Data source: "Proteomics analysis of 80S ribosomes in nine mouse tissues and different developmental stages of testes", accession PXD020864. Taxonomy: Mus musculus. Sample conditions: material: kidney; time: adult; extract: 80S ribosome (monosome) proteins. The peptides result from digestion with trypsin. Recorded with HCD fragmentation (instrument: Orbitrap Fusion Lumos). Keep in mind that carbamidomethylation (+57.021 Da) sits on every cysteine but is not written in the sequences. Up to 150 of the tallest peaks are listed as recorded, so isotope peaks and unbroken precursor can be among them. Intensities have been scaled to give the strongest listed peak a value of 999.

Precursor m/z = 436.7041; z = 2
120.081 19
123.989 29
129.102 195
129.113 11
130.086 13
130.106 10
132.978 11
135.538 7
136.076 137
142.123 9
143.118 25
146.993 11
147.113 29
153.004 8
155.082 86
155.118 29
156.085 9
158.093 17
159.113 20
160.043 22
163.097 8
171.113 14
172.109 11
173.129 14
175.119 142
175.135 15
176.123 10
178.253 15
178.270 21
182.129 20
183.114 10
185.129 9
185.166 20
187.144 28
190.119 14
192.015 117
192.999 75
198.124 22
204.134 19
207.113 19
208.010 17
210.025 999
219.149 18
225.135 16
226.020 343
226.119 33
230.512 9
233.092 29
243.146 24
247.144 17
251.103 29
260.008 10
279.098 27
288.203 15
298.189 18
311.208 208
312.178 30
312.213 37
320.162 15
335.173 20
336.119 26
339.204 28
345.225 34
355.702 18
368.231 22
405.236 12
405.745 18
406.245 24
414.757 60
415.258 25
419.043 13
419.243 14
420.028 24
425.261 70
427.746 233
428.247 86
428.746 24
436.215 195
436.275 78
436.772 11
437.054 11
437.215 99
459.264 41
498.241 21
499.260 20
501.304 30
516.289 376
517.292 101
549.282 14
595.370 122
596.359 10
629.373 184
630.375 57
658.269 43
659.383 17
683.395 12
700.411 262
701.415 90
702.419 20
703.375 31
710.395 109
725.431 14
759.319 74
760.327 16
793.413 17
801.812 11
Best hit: ITCYMGK (0.90)
Formula: C37H61N9O11S2; Precursor mass error: +0.5 ppm; Bonds covered: 6 of 6; Source protein: Complement factor H (Cfh, P06909); Taxon: Mus musculus; Neutral mass: 871.394 Da; Stretches of unproven order: none
Ion assignments: 147.113 y1 +K; 204.134 y2 +G; 335.173 y3 +M; 498.241 y4 +Y; 658.269 y5 +C; 759.319 y6 +T; 129.102 y1-H2O; 130.086 y1-NH3; 187.144 a2; 136.076 imm Y; 130.106 y1-H2O isotope; 760.327 y6 isotope